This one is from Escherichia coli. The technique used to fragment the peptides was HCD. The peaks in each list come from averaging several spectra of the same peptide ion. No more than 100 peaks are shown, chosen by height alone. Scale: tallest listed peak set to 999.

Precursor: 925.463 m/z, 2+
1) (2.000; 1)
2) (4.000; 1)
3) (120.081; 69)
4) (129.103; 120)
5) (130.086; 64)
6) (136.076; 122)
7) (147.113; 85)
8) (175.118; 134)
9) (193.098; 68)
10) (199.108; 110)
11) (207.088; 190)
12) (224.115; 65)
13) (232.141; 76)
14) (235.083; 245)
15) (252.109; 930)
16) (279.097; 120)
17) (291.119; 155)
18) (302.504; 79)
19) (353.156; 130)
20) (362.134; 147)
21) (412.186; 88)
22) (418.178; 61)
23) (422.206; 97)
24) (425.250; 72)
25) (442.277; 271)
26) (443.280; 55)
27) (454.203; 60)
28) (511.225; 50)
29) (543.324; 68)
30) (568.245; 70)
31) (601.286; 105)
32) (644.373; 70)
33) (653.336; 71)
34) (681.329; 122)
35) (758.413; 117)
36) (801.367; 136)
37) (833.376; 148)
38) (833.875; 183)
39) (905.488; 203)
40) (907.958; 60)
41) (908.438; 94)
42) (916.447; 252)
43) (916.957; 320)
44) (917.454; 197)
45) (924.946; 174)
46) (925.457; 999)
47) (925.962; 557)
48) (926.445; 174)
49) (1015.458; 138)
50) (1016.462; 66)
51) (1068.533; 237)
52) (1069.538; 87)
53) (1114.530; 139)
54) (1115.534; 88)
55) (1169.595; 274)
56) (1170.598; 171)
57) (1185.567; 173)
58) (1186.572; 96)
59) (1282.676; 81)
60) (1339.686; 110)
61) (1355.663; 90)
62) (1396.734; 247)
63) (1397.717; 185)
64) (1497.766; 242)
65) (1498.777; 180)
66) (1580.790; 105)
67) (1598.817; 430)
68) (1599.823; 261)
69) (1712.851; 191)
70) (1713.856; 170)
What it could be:
  HNTTGGLTYFNTTPLGR 99%
Modified residues: none
Elemental formula: C81H124N24O26
Calculated monoisotopic mass: 1848.9119 Da
Explained intensity: 74%
Bond coverage: 15 of 16
Protein: Argininosuccinate synthase (argG, P0A6E4)
Location: 91-107
Residues the ladder does not order: P14-L15
Marked peaks: y(1) at 175.118, y(2) at 232.141, y(4) at 442.277, y(5) at 543.324, y(6) at 644.373, y(7) at 758.413, y(8) at 905.488, y(9) at 1068.533, y(10) at 1169.595, y(11) at 1282.676, y(12) at 1339.686, y(13) at 1396.734, y(14) at 1497.766, y(15) at 1598.817, y(16) at 1712.851, b(2) at 252.109, b(3) at 353.156, b(4) at 454.203, b(5) at 511.225, b(6) at 568.245, b(7) at 681.329, y(4)-17 at 425.250, y(15)-18 at 1580.790, b(2)-17 at 235.083, a(2) at 224.115, a(7) at 653.336, parent-18(2+) at 916.447, parent-17(2+) at 916.957, parent(2+) at 925.457, int. TP at 199.108, int. TYF at 412.186, Imm-F at 120.081, Imm-Y at 136.076, y(4) 13C at 443.280, parent-17(2+) 13C at 917.454, parent(2+) 13C at 925.962, y(9) 13C at 1069.538, y(10) 13C at 1170.598, y(13) 13C at 1397.717, y(14) 13C at 1498.777, y(15) 13C at 1599.823, y(16) 13C at 1713.856